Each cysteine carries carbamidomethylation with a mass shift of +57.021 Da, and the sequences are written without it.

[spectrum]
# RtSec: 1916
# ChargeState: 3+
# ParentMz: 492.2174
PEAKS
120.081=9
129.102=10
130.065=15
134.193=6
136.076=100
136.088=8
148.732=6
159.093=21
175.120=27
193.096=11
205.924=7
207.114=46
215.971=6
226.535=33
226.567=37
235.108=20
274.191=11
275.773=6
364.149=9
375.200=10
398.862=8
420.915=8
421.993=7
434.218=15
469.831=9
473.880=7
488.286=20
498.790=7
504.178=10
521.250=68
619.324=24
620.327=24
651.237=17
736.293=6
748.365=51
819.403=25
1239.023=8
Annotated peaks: 175.120 y1, 274.191 y2, 434.218 y3, 521.250 y4, 620.327 y5, 651.237 b6-H2O, 159.093 imm(W)
Possible sequences:
1) EDGHTEWVSCVR (0.90)
Modified residues: only the fixed ones
Formula: C61H91N19O22S
Matched intensity: 26%
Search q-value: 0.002
Probable second peptide in the scan: YAEMLAER, charge 2, m/z 491.74; its peaks: 235.108 b2, 364.149 b3, 375.200 y3, 488.286 y4, 619.324 y5, 748.365 y6, 819.403 y7

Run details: The sample material stems from Fomitopsis pinicola. Protein cleavage by trypsin. Instrument = Orbitrap Exploris 480.